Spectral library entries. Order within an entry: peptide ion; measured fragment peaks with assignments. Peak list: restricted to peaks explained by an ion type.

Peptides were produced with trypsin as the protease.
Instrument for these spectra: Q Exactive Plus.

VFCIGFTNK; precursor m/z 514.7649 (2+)
72.0813 84 imm V
74.0605 3 imm T
84.0813 12 imm K-NH3
86.0968 48 imm L/I
120.0808 100 imm F
129.1021 20 y(1)-H2O
130.0860 8 y(1)-NH3
147.1127 10 y(1)
171.1123 2 internal IG
177.1023 2 internal GF-CO
205.0963 2 internal GF
219.1487 87 a(2)
247.1436 29 b(2)
251.0841 7 internal FC
261.1558 13 y(2)
274.1196 2 internal CIG
344.1941 2 y(3)-H2O
345.1779 2 y(3)-NH3
350.1515 15 b(3)
362.2027 16 y(3)
509.2713 6 y(4)
566.2908 27 y(5)
679.3759 14 y(6)
782.3849 65 y(7)
929.4535 17 y(8)
How sure: secure, 99%

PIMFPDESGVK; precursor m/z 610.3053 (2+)
86.0968 33 imm L/I
120.0807 37 imm F
129.1022 29 y(1)-H2O
130.0863 8 y(1)-NH3
147.1124 13 y(1)
157.0968 8 internal GV
183.1488 100 a(2)
211.1436 60 b(2)
246.1807 10 y(2)
342.1836 23 b(3)
390.2332 7 y(4)
519.2766 10 y(5)
585.2480 6 internal PDESGV
731.3561 54 y(7)
878.4219 30 y(8)
1009.4629 60 y(9)
1122.5426 11 y(10)
How sure: secure, 99%